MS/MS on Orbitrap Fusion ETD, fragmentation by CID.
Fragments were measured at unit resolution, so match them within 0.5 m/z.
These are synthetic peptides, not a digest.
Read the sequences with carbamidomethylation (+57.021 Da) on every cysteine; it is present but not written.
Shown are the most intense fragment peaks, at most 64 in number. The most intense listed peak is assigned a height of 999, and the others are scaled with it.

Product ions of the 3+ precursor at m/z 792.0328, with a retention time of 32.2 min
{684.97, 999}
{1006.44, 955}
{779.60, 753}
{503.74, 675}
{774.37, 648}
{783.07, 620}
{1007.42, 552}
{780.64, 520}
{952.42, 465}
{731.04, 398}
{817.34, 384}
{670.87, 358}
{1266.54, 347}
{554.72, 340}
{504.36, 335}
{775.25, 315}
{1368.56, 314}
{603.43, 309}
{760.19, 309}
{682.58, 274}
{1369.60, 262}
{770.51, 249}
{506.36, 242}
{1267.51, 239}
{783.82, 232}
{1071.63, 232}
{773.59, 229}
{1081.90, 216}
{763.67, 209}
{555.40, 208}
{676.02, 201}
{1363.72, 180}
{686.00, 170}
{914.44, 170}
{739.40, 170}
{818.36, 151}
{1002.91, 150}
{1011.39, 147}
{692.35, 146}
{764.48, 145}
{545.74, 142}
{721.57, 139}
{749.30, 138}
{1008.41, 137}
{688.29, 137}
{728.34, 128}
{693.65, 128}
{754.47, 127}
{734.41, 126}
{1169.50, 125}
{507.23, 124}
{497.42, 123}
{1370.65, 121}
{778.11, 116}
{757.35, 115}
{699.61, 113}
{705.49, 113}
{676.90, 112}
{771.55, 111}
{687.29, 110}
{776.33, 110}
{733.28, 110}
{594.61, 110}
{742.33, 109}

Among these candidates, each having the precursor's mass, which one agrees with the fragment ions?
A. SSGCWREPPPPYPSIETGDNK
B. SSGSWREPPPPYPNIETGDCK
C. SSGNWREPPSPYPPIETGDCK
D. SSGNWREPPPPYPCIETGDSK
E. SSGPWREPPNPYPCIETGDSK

Answer: D

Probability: 99%
Peak labels: 503.74 -> y_9 2+, 506.36 -> b_9 2+, 545.74 -> b_10-H2O 2+, 554.72 -> b_10 2+, 603.43 -> b_11 2+, 682.58 -> y_12 2+, 684.97 -> b_12 2+, 688.29 -> b_6, 731.04 -> y_13 2+, 733.28 -> b_13 2+, 749.30 -> y_7, 779.60 -> y_14 2+, 817.34 -> b_7, 818.36 -> b_7 13C, 914.44 -> b_8, 1006.44 -> y_9, 1007.42 -> y_9 13C, 1011.39 -> b_9, 1169.50 -> y_10, 1266.54 -> y_11, 1267.51 -> y_11 13C, 1363.72 -> y_12, 1368.56 -> b_12, 1369.60 -> b_12 13C